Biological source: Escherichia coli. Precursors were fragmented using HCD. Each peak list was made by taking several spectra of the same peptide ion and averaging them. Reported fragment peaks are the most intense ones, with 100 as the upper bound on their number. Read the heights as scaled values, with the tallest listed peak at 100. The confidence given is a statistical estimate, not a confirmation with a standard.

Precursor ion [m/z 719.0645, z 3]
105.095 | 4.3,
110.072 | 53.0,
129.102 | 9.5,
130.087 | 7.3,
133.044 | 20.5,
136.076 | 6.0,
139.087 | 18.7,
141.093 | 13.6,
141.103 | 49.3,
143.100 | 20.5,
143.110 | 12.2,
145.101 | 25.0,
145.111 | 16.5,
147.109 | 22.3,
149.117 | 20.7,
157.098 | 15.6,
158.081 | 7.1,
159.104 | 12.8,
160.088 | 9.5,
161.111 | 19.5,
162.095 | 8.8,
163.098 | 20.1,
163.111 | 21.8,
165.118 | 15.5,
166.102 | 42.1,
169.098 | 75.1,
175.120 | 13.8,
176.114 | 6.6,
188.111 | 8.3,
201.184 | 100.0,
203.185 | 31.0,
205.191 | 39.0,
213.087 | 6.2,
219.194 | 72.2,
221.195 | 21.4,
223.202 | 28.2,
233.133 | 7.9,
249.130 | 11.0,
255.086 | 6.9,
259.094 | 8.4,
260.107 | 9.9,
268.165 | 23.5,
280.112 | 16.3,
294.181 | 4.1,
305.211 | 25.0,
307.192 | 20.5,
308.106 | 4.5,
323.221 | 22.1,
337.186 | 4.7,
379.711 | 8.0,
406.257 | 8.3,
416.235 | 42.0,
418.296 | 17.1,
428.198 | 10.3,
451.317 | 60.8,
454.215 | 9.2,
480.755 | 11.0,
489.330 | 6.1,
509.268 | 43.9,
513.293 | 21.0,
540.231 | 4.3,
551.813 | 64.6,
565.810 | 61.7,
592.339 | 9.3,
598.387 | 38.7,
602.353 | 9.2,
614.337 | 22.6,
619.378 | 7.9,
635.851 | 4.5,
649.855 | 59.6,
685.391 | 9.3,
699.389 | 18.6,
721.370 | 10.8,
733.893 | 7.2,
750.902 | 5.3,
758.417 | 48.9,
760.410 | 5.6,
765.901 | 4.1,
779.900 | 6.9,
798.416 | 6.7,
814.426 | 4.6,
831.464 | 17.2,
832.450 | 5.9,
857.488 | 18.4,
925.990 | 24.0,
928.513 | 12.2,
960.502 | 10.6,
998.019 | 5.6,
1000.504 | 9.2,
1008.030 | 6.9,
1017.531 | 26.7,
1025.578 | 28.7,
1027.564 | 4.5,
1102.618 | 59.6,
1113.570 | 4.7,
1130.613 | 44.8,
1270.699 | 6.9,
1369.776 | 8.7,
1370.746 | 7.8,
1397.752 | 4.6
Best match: [+304.2054]-TGRPDEGIPAVC[+57.0215]FK[+304.2054] [0.99]
Mods: an iTRAQ 8-plex tag on the N-terminus, carbamidomethylation on C12 and an iTRAQ 8-plex tag on K14 | Chemical formula: C81[13C]14H155N25[15N]2O27S | Calculated monoisotopic mass: 2154.1717 Da | Matched intensity: 40%
Annotated peaks:
133.044 → immonium C(cam)
268.165 → int GIP
305.211 → tag ion
379.711 → y3^2
406.257 → b1
416.235 → b5^2
428.198 → int PAVC[+57.0215]
451.317 → y1
480.755 → b6^2
509.268 → b7^2
513.293 → y6^2
565.810 → b8^2
598.387 → y2
602.353 → b3-NH3
614.337 → b9^2
619.378 → b3
649.855 → b10^2
699.389 → b11^2
758.417 → y3
814.426 → b5-NH3
831.464 → b5
857.488 → y4
928.513 → y5
960.502 → b6
1000.504 → b7-NH3
1017.531 → b7
1025.578 → y6
1102.618 → a8
1113.570 → b8-NH3
1130.613 → b8
1369.776 → a11
1397.752 → b11